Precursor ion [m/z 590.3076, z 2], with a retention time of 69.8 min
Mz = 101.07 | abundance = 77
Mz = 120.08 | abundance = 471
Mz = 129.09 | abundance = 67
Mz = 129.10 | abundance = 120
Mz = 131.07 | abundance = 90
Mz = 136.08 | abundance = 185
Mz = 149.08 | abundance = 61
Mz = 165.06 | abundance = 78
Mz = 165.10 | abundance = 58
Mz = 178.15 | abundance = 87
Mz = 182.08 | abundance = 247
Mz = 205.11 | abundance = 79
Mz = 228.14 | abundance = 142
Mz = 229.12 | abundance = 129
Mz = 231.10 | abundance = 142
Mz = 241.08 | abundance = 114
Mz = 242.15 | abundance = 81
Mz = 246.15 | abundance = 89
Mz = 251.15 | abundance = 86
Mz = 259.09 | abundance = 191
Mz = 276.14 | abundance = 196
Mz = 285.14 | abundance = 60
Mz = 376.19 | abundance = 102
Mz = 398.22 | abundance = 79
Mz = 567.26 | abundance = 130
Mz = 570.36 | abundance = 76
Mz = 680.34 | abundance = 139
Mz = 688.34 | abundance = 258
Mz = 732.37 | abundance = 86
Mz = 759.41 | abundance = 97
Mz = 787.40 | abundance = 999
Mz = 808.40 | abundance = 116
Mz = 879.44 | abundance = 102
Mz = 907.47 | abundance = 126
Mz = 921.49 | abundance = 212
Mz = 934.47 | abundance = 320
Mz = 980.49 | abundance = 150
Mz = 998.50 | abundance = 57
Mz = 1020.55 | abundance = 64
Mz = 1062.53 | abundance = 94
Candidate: KMLDEAVFQV [high]
Elemental formula: C53H86N12O16S | Mass error: +0.1 ppm | Explained intensity: 49% | Bond coverage: 4 of 9 | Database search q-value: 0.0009 | Protein: Neuron navigator 1 (NAV1, Q8NEY1) | Position in protein: 1456-1465 | Species: Homo sapiens | Neutral mass: 1178.601 Da | Order not fixed by the main ion series: K1-A6
Peak identities: 246.15 y2 +QV, 688.34 b6, 787.40 b7 +V, 934.47 b8 +F, 1062.53 b9 +Q, 228.14 y2-H2O, 229.12 y2-NH3, 376.19 y3-NH3, 759.41 a7, 276.14 internal-FQ, 101.07 Q immonium, 120.08 F immonium
Probably mixed in: EELQLHFTY, charge 2, m/z 590.29; its peaks: 182.08 y1, 259.09 b2, 567.26 y4, 680.34 y5, 808.40 y6, 921.49 y7, 998.50 b8

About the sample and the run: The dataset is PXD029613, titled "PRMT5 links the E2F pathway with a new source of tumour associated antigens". Species sampled: Homo sapiens. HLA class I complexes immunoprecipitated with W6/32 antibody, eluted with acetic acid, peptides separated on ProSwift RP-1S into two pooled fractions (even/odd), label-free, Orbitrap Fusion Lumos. Sample details: strain: HCT116; material: colon cancer cells. Was there a digestion step? No, the peptides were measured without protease treatment. MS/MS acquired on Orbitrap Fusion Lumos.